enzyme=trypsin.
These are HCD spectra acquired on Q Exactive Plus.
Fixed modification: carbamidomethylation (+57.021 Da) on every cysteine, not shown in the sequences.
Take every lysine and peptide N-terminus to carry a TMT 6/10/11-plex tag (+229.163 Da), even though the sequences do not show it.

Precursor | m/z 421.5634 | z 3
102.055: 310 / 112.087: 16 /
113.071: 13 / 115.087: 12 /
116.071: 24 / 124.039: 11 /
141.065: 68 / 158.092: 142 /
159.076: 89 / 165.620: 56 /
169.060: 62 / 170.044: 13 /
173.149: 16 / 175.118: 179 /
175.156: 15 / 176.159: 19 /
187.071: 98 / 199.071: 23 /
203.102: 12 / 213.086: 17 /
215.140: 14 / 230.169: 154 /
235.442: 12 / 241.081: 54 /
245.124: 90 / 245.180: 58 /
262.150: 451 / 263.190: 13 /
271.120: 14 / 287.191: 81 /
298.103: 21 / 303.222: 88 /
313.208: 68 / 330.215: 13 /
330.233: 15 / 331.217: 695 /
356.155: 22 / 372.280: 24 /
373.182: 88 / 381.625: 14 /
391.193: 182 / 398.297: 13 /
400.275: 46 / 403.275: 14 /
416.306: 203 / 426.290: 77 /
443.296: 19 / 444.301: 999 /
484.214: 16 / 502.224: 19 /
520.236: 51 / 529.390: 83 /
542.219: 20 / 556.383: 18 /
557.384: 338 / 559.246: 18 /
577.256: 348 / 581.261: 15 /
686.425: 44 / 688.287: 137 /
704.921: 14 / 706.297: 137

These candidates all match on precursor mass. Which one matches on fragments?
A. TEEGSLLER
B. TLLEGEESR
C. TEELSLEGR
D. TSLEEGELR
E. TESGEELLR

B
Totals of matched b and y ions: 2 for A, 10 for B, 2 for C, 2 for D and 2 for E.

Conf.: 99%
Fragment assignments: [(102.055, "imm E"), (112.087, "imm R-NH3"), (158.092, "y1-NH3"), (159.076, "internal EG-CO"), (169.060, "internal EG-H2O"), (175.118, "y1"), (187.071, "internal EG"), (230.169, "whole tag"), (245.124, "y2-NH3"), (262.150, "y2"), (303.222, "a1"), (331.217, "b1"), (373.182, "y3-H2O"), (391.193, "y3"), (416.306, "a2"), (426.290, "b2-H2O"), (444.301, "b2"), (502.224, "y4-H2O"), (520.236, "y4"), (529.390, "a3"), (557.384, "b3"), (559.246, "y5-H2O"), (577.256, "y5"), (686.425, "b4"), (688.287, "y6-H2O"), (706.297, "y6")]